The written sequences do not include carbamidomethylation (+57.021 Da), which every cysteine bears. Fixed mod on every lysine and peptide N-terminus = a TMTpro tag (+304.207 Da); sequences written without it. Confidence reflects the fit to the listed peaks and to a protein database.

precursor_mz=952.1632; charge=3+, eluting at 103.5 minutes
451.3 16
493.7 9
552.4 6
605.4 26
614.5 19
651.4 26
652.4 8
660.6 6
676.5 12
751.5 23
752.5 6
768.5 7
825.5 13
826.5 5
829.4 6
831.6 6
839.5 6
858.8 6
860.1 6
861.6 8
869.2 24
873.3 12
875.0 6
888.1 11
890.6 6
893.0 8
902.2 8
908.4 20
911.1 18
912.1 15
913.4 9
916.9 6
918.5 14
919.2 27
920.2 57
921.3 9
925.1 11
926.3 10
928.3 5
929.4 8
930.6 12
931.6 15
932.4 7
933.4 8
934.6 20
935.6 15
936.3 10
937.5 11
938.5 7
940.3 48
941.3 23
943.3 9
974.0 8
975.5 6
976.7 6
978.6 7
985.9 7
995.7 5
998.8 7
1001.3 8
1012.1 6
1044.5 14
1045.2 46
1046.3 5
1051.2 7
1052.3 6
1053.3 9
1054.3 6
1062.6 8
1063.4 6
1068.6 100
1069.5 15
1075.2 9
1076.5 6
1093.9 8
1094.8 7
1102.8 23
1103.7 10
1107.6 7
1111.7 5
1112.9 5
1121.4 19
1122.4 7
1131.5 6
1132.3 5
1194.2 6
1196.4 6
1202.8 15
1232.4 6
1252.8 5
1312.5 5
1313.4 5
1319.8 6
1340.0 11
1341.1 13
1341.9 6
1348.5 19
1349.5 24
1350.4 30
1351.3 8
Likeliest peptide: SCVPLNTNELNSNENIHYK
Probability correct: 99%
Theoretical neutral mass: 2853.4576 Da
Mass error: +3.5 ppm
Share of listed intensity explained: 24%
Species: Homo sapiens
Measured neutral mass: 2853.468 Da
Assigned peaks:
y13++	940.3
y15-H2O++	1045.2
b3	651.4
y16++	1102.8
y3	751.5
b17++	1121.4
y2	614.5
y1	451.3
b18++	1202.8
b5	861.6
b3 iso1	652.4
y5	978.6
y6	1107.6
b2	552.4
b9	1319.8
y3 iso1	752.5
b7	1076.5
b6	975.5

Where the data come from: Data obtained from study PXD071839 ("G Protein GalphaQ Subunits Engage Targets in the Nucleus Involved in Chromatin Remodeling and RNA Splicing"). Sample origin: Homo sapiens. Conditions of this sample: strain: HEK293A; material: cells; extract: streptavidin pulldown of biotinylated proteins; multiplexed conditions: Galphaq(Q209L)-TurboID, Galphaq(wild type)-TurboID, TurboID-CaaX control. The protease used was trypsin. Acquired on Orbitrap Fusion with CID. The fragment scans are low resolution (about ±0.5 m/z).